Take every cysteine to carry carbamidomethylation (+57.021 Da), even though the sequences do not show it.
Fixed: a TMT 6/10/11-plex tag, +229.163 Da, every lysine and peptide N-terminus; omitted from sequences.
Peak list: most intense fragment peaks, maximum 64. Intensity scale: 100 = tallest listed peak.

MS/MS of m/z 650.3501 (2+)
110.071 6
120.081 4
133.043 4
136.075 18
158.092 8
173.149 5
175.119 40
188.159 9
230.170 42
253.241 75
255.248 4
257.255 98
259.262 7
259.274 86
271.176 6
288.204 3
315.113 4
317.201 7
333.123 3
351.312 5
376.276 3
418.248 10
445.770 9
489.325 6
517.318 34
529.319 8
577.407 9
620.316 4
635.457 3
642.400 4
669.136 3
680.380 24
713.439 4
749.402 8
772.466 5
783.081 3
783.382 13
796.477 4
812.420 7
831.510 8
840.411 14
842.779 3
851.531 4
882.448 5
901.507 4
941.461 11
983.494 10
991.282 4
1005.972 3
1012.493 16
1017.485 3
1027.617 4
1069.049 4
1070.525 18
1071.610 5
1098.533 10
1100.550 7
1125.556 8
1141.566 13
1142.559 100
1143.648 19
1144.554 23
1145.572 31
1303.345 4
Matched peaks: 175.12 = y1 +R, 288.20 = y2 +I, 620.32 = y5 +CTA, 783.38 = y6 +Y, 882.45 = y7 +V, 983.49 = y8 +T, 317.20 = b1 +S, 418.25 = b2 +T, 517.32 = b3 +V, 680.38 = b4 +Y, 840.41 = b5 +C, 941.46 = b6 +T, 1012.49 = b7 +A, 158.09 = y1-17, 271.18 = y2-17, 489.33 = a3, 812.42 = a5, 315.11 = CTA-18 internal, 333.12 = CTA internal, 133.04 = imm(C(cam)), 136.08 = imm(Y), 230.17 = whole tag
Proposed sequence: STVYCTAIR, probability 99%
Mods: only the fixed ones
Calculated mass: 1298.6856 Da
Error: +0.1 ppm
Explained intensity: 31%
Bond coverage: 8 of 8
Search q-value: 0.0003
Protein match: Aminopeptidase (MGAL_10B092216A, A0A8B6HNS1)
Location: 777-785
Neutral mass: 1298.686 Da
Order not fixed by the main ion series: none

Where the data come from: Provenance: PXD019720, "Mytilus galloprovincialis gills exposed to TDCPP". In terms of species, the sample is from Mytilus galloprovincialis. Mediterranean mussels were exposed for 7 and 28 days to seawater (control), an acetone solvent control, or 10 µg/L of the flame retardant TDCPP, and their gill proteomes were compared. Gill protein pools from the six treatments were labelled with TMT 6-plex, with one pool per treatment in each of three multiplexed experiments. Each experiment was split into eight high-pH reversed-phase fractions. Protease: trypsin. Instrument | LTQ Orbitrap Elite.